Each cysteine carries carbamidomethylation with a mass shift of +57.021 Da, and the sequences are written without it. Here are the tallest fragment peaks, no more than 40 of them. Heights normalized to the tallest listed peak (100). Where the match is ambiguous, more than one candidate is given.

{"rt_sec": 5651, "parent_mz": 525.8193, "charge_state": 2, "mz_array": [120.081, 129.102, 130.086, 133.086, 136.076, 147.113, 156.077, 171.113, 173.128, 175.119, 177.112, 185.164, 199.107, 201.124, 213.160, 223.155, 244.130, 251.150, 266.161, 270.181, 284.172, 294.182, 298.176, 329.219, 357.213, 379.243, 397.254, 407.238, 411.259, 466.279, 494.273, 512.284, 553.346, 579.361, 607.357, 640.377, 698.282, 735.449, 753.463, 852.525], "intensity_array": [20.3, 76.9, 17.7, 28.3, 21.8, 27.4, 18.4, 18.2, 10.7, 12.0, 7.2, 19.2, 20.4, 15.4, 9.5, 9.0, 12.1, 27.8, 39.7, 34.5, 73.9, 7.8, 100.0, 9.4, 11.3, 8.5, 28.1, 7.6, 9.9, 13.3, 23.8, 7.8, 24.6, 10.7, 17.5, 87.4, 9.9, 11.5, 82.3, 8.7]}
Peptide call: (+27.99)-GLVLSGVLHK
Chance of being right: 0.90
Next best: none close
Molecular formula: C48H83N13O13; Calculated mass: 1049.6233 Da; Precursor mass error: +0.7 ppm; Explained intensity: 79%; Backbone bonds with an ion: 7 of 9; Observed mass: 1049.624 Da; Order not shown by the fragments: G1-L2, G6-V7
Explained peaks:
m/z 129.102: y1-H2O
m/z 130.086: y1-NH3
m/z 147.113: y1
m/z 171.113: a2
m/z 173.128: internal-LS-CO
m/z 185.164: internal-LV-CO
m/z 199.107: b2
m/z 201.124: internal-LS
m/z 213.160: internal-LV
m/z 223.155: internal-LH-CO
m/z 244.130: internal-SGV
m/z 251.150: internal-LH
m/z 266.161: y2-H2O
m/z 270.181: a3
m/z 284.172: y2
m/z 298.176: b3
m/z 357.213: internal-VLSG
m/z 379.243: y3-H2O
m/z 397.254: y3
m/z 407.238: internal-GVLH
m/z 411.259: b4
m/z 553.346: y5
m/z 640.377: y6
m/z 735.449: y7-H2O
m/z 753.463: y7
m/z 852.525: y8

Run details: Protease: trypsin. The spectra were recorded on Q Exactive HF.